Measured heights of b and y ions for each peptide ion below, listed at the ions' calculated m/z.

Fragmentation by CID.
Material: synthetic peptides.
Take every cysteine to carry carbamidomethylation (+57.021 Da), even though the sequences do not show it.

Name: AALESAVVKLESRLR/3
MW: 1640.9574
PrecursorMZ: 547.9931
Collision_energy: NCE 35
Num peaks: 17
256.166 3 b3
266.172 5 y4 2+
385.208 2 b4
387.235 2 y6 2+
444.304 2 y3
451.283 2 y7 2+
491.800 1 b10 2+
500.817 100 y8 2+
531.336 4 y4
585.870 9 y10 2+
629.385 52 y11 2+
693.907 58 y12 2+
734.430 1 b14 2+
741.414 5 b8
750.449 74 y13 2+
785.967 11 y14 2+
1111.636 1 b11

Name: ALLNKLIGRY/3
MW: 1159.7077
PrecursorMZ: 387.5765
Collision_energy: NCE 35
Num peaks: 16
182.081 6 y1
185.128 12 b2
254.648 3 y4 2+
298.213 2 b3
311.190 1 y5 2+
327.221 6 b6 2+
338.182 1 y2
375.237 4 y6 2+
395.204 8 y3
432.259 6 y7 2+
488.801 100 y8 2+
490.324 7 b9 2+
508.288 6 y4
540.350 1 b5
545.343 2 y9 2+
653.434 3 b6

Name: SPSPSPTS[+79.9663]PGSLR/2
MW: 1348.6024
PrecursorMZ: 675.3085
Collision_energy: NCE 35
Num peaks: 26
272.124 13 b3
288.203 6 y2
348.657 2 y6 2+
369.177 3 b4
375.235 7 y3
399.181 2 y7 2+
432.257 5 y4
447.708 22 y8 2+
456.209 17 b5
491.224 25 y9 2+
529.309 100 y5
539.750 81 y10 2+
553.262 6 b6
583.266 84 y11 2+
631.792 25 y12 2+
654.309 17 b7
696.308 6 y6
797.355 6 y7
821.308 2 b8
894.408 48 y8
918.360 3 b9
981.440 11 y9
1062.414 2 b11
1078.493 29 y10
1165.525 5 y11
1175.498 7 b12

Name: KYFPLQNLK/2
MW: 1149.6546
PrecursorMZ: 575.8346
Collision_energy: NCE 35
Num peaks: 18
260.197 2 y2
292.166 12 b2
356.721 5 y6 2+
374.240 4 y3
430.255 4 y7 2+
439.234 20 b3
446.240 1 b7 2+
502.298 5 y4
511.787 2 y8 2+
536.287 1 b4
615.382 4 y5
649.371 4 b5
712.435 100 y6
777.429 4 b6
859.504 85 y7
891.472 5 b7
1004.556 9 b8
1022.567 82 y8

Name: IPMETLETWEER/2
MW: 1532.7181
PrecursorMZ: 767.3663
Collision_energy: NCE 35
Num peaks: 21
304.162 6 y2
342.185 1 b3
433.204 5 y3
471.227 7 b4
572.275 9 b5
619.283 12 y4
662.298 2 y10 2+
685.359 6 b6
710.824 100 y11 2+
720.331 24 y5
814.401 7 b7
849.374 31 y6
915.449 2 b8
962.458 18 y7
1063.505 32 y8
1101.529 2 b9
1192.548 20 y9
1230.571 5 b10
1323.589 22 y10
1359.614 1 b11
1420.641 5 y11

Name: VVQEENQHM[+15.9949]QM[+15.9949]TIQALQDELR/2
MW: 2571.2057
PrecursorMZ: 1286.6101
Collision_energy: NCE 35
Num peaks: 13
417.246 50 y3
660.331 50 y5
773.415 50 y6
844.452 100 y7
956.948 50 b16 2+
964.448 50 b8
972.511 100 y8
1085.595 25 y9
1186.643 50 y10
1187.542 50 y19 2+
1239.542 25 b10
1461.737 25 y12
1600.709 25 b13

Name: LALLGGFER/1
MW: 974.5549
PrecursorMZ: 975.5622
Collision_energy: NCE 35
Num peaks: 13
298.213 32 b3
304.162 9 y2
411.297 13 b4
451.230 26 y3
468.318 17 b5
508.251 51 y4
525.340 26 b6
565.273 100 y5
672.408 83 b7
678.357 92 y6
791.441 96 y7
801.451 87 b8
862.478 57 y8

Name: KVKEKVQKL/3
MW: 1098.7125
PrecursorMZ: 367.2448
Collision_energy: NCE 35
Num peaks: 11
132.102 5 y1
244.166 5 y4 2+
307.205 10 b5 2+
308.213 10 y5 2+
356.266 100 b3
420.769 10 b7 2+
436.782 20 y7 2+
484.816 20 b8 2+
485.308 100 b4
486.316 80 y8 2+
487.324 45 y4

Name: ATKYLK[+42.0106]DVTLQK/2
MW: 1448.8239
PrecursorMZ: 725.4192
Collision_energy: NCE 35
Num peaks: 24
275.171 5 y2
301.187 5 b3
388.255 10 y3
464.250 21 b4
481.271 1 b8 2+
489.303 36 y4
531.795 3 b9 2+
575.329 5 y9 2+
577.334 18 b5
588.372 44 y5
639.377 61 y10 2+
652.366 3 b11 2+
689.901 15 y11 2+
703.398 53 y6
747.440 28 b6
862.467 38 b7
873.504 59 y7
961.535 32 b8
986.588 68 y8
1062.583 19 b9
1149.651 100 y9
1175.667 24 b10
1277.746 5 y10
1303.726 21 b11

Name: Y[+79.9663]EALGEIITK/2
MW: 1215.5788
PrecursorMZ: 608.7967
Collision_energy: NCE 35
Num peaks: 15
248.160 10 y2
361.245 13 y3
373.080 35 b2
444.117 46 b3
474.329 19 y4
557.201 39 b4
603.371 4 y5
660.393 100 y6
743.265 13 b6
773.477 42 y7
844.514 65 y8
856.349 14 b7
969.433 18 b8
973.556 2 y9
1070.481 10 b9